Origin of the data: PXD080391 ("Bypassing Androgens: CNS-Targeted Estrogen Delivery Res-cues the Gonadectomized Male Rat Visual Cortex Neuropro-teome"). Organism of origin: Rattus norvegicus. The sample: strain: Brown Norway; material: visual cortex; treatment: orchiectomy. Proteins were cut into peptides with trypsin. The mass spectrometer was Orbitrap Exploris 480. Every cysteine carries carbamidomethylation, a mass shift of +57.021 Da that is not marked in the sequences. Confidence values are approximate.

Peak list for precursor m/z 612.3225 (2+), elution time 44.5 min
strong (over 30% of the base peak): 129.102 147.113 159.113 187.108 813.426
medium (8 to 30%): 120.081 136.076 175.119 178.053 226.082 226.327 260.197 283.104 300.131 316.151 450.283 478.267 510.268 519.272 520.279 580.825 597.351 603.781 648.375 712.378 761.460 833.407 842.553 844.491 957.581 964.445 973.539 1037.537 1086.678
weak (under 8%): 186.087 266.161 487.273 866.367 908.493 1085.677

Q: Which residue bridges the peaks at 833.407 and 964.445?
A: The gap equals 131.038 and corresponds to methionine (M), which has a residue mass of 131.040.

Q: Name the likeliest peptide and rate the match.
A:
- SVEM[+15.9949]LKEMIK (near certain, 99%)

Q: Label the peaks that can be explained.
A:
m/z 159.113: a(2)
m/z 129.102: y(1)-H2O
m/z 147.113: y(1)
m/z 187.108: b(2)
m/z 973.539: y(8)-CH4SO
m/z 1037.537: y(8)
m/z 761.460: y(6)
m/z 520.279: y(4)
m/z 844.491: y(7)-CH4SO
m/z 519.272: y(8)^2+
m/z 648.375: y(5)
m/z 833.407: b(7)
m/z 260.197: y(2)
m/z 510.268: y(8)-H2O^2+
m/z 316.151: b(3)
m/z 964.445: b(8)
m/z 908.493: y(7)
m/z 487.273: y(8)-CH4SO^2+

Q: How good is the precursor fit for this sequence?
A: We calculate m/z 612.3223, so the error is +0.3 ppm.

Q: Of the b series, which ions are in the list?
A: b2, b3, b7 and b8.

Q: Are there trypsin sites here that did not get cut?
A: Yes, 1; the enzyme did not cut after K6.

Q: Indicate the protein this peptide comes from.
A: Pyruvate kinase PKM (Pkm, P11980), residues 57 to 66 (not unique: other genes encoding it, 5).